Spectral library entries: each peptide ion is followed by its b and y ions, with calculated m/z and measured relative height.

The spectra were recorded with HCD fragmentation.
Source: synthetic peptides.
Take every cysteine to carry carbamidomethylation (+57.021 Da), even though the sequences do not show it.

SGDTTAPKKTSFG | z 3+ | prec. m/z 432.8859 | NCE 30
145.061 499 b2
223.108 179 y2
260.088 101 b3
382.719 361 y7^2+
418.237 163 y8^2+
468.761 197 y9^2+
519.285 549 y10^2+
539.282 142 y5
576.798 723 y11^2+
605.309 999 y12^2+
667.377 79 y6
764.430 743 y7
835.467 170 y8
936.515 60 y9
987.511 35 b10

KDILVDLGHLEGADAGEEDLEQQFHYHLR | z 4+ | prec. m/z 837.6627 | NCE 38
175.119 999 y1
244.129 502 b2
288.203 379 y2
357.213 334 b3
363.196 173 y5^2+
425.262 660 y3
470.297 245 b4
496.282 292 b9^2+
588.325 669 y4
617.346 153 b11^2+
684.393 178 b6
725.384 827 y5
786.365 186 y20^3+
872.453 648 y6
936.437 189 y15^2+
1000.511 516 y7
1128.570 351 y8
1257.612 210 y9

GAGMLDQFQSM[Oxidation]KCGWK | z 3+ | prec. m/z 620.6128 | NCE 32
129.066 435 b2
147.113 613 y1
186.087 613 b3
317.128 128 b4
333.192 83 y2
390.214 155 y3
430.212 79 b5
545.239 98 b6
550.244 259 y4
594.270 205 y9^2+
658.300 325 y10^2+
678.339 158 y5
715.813 871 y11^2+
772.355 999 y12^2+
825.375 137 y6
837.875 121 y13^2+
866.386 579 y14^2+
912.407 316 y7
1040.465 177 y8
1187.534 184 y9
1430.619 73 y11

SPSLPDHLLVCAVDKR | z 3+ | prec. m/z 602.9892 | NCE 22
175.119 12 y1
185.092 174 b2
272.124 81 b3
294.677 7 y5^2+
303.214 288 y2
367.677 7 b7^2+
374.692 23 y6^2+
385.208 175 b4
418.241 12 y3
424.219 40 b8^2+
424.226 40 y7^2+
480.761 37 b9^2+
480.768 37 y8^2+
517.309 16 y4
530.295 27 b10^2+
537.310 9 y9^2+
588.346 35 y5
605.840 42 y10^2+
610.311 25 b11^2+
645.829 25 b12^2+
663.353 12 y11^2+
695.363 20 b13^2+
711.880 999 y12^2+
734.347 7 b7
748.377 51 y6
752.877 186 b14^2+
768.422 87 y13^2+
811.938 365 y14^2+
816.924 6 b15^2+
847.431 36 b8
847.445 36 y7
860.464 11 y15^2+
960.515 23 b9
960.530 23 y8
1059.583 17 b10